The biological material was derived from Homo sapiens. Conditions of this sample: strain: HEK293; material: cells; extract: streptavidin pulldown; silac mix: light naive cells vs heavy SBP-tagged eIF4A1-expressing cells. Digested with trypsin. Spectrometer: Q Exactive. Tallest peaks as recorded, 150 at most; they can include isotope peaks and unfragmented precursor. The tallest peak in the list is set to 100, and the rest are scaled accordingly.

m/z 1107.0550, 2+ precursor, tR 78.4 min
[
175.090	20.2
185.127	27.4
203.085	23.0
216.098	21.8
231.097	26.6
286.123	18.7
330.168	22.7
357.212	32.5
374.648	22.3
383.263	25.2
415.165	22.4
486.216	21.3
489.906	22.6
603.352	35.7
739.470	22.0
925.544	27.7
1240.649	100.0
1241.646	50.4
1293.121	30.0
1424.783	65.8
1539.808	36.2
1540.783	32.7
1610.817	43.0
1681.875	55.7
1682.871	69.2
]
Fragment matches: y1 at 185.13; y3 at 383.26; y5 at 603.35; y6 at 739.47; y7 at 925.54; y10 at 1240.65; y12 at 1424.78; y13 at 1539.81; y14 at 1610.82; y15 at 1681.88; b2 at 203.09; b3-18 at 286.12; b4-18 at 415.17; a2 at 175.09; int. TE at 231.10; int. TEV at 330.17; y10+i at 1241.65; y15+i at 1682.87
Best hit: MATEVAADALGEEWK(+8.01)GYVVR(+10.01) (0.99)
Chemical formula: C85[13C]12H151N19[15N]6O31S
Share of listed intensity explained: 79%
Backbone bonds with an ion: 11 of 19
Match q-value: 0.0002
From protein: Small ribosomal subunit protein eS6 (RPS6, P62753)
Protein's organism: Homo sapiens
Order taken from the database: M1-A2, T3-V5, A9-L10, G11-E13, G16-Y17